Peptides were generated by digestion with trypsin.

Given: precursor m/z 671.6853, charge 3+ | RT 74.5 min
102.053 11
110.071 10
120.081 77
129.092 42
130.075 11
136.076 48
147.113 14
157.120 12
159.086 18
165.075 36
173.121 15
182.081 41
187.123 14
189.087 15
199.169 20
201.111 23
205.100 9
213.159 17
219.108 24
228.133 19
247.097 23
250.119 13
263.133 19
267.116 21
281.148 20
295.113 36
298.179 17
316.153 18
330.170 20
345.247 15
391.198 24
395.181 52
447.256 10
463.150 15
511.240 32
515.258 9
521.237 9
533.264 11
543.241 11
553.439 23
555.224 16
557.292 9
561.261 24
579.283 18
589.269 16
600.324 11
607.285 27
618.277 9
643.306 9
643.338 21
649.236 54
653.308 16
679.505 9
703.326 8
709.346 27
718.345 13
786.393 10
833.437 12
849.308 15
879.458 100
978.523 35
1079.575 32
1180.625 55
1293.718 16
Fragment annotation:
y1+ +K	147.11
y4+ +DGK	447.26
y6+ +FD	709.35
y8+ +GL	879.46
y9+ +V	978.52
y10+ +T	1079.58
y11+ +T	1180.63
y12+ +L	1293.72
b3+ +TDI	330.17
b5+ +LN	557.29
b7+ +YL	833.44
b6-NH3+	703.33
a2+	189.09
int(LNY)	391.20
F immonium	120.08
Y immonium	136.08
First choice: TDILNYLTTVGLFDDGKK
Match probability: 99%
PTMs: none
Calculated monoisotopic mass: 2012.0466 Da
Cleavages seen: 10 of 17
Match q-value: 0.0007
Neutral mass: 2012.034 Da